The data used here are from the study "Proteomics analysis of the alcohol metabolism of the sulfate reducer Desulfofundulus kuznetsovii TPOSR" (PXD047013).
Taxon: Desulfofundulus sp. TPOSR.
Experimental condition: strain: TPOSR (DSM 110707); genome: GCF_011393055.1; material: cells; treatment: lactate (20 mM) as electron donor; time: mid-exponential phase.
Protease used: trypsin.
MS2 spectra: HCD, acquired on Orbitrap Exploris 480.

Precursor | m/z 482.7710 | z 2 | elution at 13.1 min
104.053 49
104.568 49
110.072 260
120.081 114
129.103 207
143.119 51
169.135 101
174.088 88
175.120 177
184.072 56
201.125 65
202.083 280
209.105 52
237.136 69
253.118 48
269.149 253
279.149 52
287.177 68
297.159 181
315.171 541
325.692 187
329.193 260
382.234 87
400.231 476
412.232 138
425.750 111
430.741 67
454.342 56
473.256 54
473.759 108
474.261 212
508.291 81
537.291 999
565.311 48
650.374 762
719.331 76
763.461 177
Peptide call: NSIIHAPGR
Certainty: 0.99
Alternatives: none
Mods: none; Molecular formula: C41H69N15O12; Monoisotopic mass: 963.5250 Da; Share of listed intensity explained: 71%; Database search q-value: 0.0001
Annotated peaks: 110.072 -> immonium H, 174.088 -> a2+, 175.120 -> y1+, 184.072 -> b2-H2O+, 201.125 -> internal SI, 202.083 -> b2+, 209.105 -> internal HA, 269.149 -> y5++, 297.159 -> b3-H2O+, 325.692 -> y6++, 329.193 -> y3+, 382.234 -> y7++, 400.231 -> y4+, 425.750 -> y8++, 474.261 -> precursor-NH3++, 537.291 -> y5+, 565.311 -> b5+, 650.374 -> y6+, 763.461 -> y7+